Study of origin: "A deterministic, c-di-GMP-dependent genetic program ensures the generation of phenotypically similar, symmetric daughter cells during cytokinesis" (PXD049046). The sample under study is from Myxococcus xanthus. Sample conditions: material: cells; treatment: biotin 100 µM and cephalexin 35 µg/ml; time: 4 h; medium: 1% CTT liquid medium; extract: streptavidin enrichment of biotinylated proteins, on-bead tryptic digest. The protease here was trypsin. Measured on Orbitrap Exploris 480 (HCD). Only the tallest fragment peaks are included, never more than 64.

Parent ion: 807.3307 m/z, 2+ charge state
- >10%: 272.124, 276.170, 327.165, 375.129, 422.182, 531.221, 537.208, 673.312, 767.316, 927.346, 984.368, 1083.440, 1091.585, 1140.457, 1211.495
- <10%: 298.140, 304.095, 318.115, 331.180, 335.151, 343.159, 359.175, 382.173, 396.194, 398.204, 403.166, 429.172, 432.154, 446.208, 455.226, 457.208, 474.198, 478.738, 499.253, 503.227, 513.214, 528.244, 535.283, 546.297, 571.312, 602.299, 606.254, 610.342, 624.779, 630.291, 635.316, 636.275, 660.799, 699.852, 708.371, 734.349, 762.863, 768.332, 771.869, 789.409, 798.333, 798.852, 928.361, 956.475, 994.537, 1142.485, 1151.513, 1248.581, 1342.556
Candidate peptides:
#1 VGDMAGVGC(+57.02)MVDSC(+57.02)R 0.99
Mods: carbamidomethylation on C9 and carbamidomethylation on C14 | Elemental formula: C61H104N20O23S4 | Mass error: +0.2 ppm | Bond coverage: 11 of 14 | Measured neutral mass: 1612.647 Da
Peak assignments: 984.368: y8 | 1140.457: y10 | 1211.495: y11 | 272.124: b3 | 1083.440: y9 | 422.182: y3 | 537.208: y4 | 927.346: y7 | 531.221: b6 | 767.316: y6 | 636.275: y5 | 630.291: b7 | 474.198: b5 | 304.095: int. GDM | 602.299: a7 | 503.227: a6 | 798.333: p-H2O^2 | 359.175: int. MAGV | 446.208: a5 | 403.166: b4 | 513.214: b6-H2O | 606.254: y11^2 | 335.151: y2